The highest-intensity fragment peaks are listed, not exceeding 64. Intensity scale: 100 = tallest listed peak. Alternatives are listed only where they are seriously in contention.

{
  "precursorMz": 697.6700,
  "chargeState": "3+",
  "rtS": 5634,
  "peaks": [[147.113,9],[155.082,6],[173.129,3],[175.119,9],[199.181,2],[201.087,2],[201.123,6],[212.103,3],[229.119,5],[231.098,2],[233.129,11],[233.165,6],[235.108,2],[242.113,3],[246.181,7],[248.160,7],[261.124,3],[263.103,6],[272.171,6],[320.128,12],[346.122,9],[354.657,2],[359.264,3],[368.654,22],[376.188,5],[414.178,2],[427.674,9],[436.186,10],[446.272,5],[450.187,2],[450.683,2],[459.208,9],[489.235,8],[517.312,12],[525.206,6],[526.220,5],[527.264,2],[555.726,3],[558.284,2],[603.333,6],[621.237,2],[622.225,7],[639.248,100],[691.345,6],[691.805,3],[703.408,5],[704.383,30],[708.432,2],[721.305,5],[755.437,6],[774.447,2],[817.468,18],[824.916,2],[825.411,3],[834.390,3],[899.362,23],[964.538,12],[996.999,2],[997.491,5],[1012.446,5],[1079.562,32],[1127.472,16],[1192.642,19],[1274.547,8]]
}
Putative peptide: HGQSDNPYLDFITEDIVK
Confidence: 0.99
PTMs: none
Source protein: Methylenetetrahydromethanopterin reductase (Pden_1120, A1B134)
Position in protein: 265-282
Measured neutral mass: 2089.988 Da
Order taken from the database: H1-D5, E14-D15
Annotation:
147.113 y1
246.181 y2
359.264 y3
603.333 y5
704.383 y6
817.468 y7
964.538 y8
1079.562 y9
1192.642 y10
525.206 b5
263.103 b5^2
639.248 b6
320.128 b6^2
368.654 b7^2
899.362 b8
450.187 b8^2
1012.446 b9
1127.472 b10
1274.547 b11
621.237 b6-18
622.225 b6-17
555.726 b10-17^2
201.123 int. LD-28
212.103 int. NP
229.119 int. LD
231.098 int. TE
233.129 int. PY-28
261.124 int. PY
346.122 int. TED
376.188 int. LDF
459.208 int. ITED
489.235 int. PYLD

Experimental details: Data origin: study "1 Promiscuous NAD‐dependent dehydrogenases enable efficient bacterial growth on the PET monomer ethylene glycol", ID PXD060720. The biological source of the sample is Paracoccus denitrificans SD1. The sample: material: cells. Proteolysis was carried out with trypsin. The peptide ions were fragmented by HCD; the mass spectrometer was Orbitrap Exploris 480.